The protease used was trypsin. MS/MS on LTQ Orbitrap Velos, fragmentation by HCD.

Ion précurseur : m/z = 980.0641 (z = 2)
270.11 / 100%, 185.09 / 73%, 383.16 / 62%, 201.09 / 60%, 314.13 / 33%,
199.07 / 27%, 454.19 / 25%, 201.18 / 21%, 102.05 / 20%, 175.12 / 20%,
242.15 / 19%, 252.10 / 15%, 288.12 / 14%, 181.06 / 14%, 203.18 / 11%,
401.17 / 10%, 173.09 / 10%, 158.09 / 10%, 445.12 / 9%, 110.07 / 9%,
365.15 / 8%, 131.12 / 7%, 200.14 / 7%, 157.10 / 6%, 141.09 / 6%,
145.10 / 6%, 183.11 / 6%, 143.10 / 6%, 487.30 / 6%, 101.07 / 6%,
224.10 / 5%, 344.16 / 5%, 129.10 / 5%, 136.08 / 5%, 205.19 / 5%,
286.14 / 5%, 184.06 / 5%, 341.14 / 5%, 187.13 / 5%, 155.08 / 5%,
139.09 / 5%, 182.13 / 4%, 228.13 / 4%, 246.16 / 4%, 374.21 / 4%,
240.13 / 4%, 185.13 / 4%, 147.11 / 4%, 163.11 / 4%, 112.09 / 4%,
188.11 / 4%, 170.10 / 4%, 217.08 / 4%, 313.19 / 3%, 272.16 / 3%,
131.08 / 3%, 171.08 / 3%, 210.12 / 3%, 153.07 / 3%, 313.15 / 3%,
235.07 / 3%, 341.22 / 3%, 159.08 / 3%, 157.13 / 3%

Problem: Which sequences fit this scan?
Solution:
1. (ac)-AAESALQVVEK(itraq8)LQAR	99%

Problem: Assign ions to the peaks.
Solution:
175.12,y1
246.16,y2
374.21,y3
487.30,y4
185.09,b2
314.13,b3
401.17,b4
158.09,y1-NH3
383.16,b4-H2O
454.19,b5-H2O
157.10,a2
286.14,a3
270.11,int. AES-H2O
272.16,int. SAL
288.12,int. AES
313.19,int. ALQ
341.22,int. LQV
101.07,imm Q
102.05,imm E
112.09,imm R-NH3

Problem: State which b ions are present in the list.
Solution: b2, b3 and b4.